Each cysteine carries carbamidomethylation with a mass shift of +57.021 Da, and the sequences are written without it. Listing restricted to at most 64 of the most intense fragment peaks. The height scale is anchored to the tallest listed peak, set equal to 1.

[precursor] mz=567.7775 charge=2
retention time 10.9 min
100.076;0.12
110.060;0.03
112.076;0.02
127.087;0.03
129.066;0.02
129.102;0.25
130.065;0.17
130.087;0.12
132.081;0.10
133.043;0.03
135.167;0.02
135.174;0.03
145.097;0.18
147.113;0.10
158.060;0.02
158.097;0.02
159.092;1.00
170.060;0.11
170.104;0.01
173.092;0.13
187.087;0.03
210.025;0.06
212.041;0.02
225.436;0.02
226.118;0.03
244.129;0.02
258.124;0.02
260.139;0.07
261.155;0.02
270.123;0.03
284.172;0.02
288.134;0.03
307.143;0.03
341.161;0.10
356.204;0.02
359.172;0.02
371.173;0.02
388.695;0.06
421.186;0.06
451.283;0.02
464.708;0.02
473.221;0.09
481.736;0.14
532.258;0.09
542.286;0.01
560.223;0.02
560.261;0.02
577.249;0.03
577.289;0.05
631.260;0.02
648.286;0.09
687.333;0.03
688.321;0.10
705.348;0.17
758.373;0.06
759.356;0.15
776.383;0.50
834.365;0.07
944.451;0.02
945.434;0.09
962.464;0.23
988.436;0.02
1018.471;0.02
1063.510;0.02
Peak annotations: 147.113 y1 +K | 261.155 y2 +N | 421.186 y3 +C | 577.289 y4 +R | 705.348 y5 +Q | 776.383 y6 +A | 388.695 y6++ | 962.464 y7 +W | 481.736 y7++ | 1063.510 y8 +T | 532.258 y8++ | 173.092 b2 +AT | 359.172 b3 +W | 988.436 b8 | 129.102 y1-H2O | 130.087 y1-NH3 | 244.129 y2-NH3 | 560.261 y4-NH3 | 688.321 y5-NH3 | 759.356 y6-NH3 | 945.434 y7-NH3 | 473.221 y7-NH3++ | 341.161 b3-H2O | 145.097 a2 | 258.124 int WA | 260.139 int TW-CO | 270.123 int TW-H2O | 288.134 int TW | 356.204 int AQR | 542.286 int WAQR | 133.043 imm. C(cam) | 159.092 imm. W
Likeliest peptide: ATWAQRCNK (0.99)
PTMs: only the fixed ones | Formula: C47H75N17O14S | Theoretical neutral mass: 1133.5400 Da | Mass error: +0.4 ppm | Explained intensity: 75% | Protein match: Glycoprotein-N-acetylgalactosamine 3-beta-galactosyltransferase 1 (C1galt1, Q9JJ06) | Taxon: Mus musculus | Residues whose order the peaks leave open: none

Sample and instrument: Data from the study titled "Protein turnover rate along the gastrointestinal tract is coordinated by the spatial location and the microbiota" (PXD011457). The sample originates from Mus musculus. Experimental condition: fraction: SAX fraction pH 11. Proteins were cut into peptides with trypsin. The technique used to fragment the peptides was HCD.